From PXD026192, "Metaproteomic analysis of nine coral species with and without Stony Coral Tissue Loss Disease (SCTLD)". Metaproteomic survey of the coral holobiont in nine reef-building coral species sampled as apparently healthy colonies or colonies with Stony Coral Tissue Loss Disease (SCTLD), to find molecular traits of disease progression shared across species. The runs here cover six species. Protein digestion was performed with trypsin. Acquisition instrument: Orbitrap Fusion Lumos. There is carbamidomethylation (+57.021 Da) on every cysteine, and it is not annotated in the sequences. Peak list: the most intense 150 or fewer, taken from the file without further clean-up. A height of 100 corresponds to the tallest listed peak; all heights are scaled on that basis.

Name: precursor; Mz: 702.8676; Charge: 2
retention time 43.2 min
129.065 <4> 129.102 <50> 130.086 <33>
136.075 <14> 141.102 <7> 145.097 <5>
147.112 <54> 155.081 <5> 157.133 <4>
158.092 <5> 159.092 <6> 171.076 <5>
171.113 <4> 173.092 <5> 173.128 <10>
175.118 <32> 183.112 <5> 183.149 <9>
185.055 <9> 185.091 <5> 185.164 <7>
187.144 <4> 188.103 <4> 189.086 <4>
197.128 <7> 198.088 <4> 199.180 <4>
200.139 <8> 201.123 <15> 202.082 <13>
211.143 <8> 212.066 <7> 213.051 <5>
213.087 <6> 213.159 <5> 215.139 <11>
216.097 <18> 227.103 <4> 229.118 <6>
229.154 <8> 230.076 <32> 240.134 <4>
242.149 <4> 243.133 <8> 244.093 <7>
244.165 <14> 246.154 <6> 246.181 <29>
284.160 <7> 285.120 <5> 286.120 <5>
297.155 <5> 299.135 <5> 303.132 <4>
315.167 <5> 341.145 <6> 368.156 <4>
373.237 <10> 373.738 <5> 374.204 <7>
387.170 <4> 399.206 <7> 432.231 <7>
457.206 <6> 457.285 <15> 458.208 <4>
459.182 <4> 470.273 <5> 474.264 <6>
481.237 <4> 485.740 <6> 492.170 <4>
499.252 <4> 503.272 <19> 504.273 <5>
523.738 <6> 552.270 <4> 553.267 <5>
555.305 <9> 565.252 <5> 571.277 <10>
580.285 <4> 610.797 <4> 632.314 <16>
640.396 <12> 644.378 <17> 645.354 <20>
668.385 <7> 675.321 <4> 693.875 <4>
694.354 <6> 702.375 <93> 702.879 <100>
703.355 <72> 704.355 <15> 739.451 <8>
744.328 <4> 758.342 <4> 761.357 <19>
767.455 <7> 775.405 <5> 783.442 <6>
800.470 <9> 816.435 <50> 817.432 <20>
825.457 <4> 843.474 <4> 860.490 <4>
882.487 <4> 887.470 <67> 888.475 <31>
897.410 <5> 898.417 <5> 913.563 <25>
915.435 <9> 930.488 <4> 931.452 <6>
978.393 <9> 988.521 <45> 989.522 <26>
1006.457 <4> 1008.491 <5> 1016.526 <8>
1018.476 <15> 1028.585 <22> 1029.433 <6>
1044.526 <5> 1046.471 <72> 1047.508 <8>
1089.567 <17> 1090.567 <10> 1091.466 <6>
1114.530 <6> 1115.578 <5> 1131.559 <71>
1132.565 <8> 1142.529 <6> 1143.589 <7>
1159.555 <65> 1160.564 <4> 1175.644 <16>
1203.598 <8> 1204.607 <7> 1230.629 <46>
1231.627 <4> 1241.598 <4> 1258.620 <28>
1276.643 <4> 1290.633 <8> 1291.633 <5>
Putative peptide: DNFDLRPGMIVK
Assignment confidence: 99%
PTMs: none
Molecular formula: C62H101N17O18S
Monoisotopic mass: 1403.7231 Da
Bonds covered: 9 of 11
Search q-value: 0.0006
Precursor neutral mass: 1403.721 Da
Residues whose order the peaks leave open: L5-R6, P7-G8
Fragment matches: 147.112 [y1], 246.181 [y2], 644.378 [y6], 913.563 [y8], 457.285 [y8²⁺], 1028.585 [y9], 645.354 [y11²⁺], 230.076 [b2], 492.170 [b4], 761.357 [b6], 915.435 [b8], 1046.471 [b9], 523.738 [b9²⁺], 1159.555 [b10], 580.285 [b10²⁺], 1258.620 [b11], 129.102 [y1-H2O], 130.086 [y1-NH3], 229.154 [y2-NH3], 212.066 [b2-H2O], 213.051 [b2-NH3], 744.328 [b6-NH3], 1142.529 [b10-NH3], 571.277 [b10-H2O²⁺], 1241.598 [b11-NH3], 202.082 [a2], 1018.476 [a9], 1131.559 [a10], 1230.629 [a11], 694.354 [parent-NH3²⁺], 286.120 [internal PGM], 399.206 [internal PGMI], 1132.565 [a10 iso1], 1160.564 [b10 iso1], 1231.627 [a11 iso1]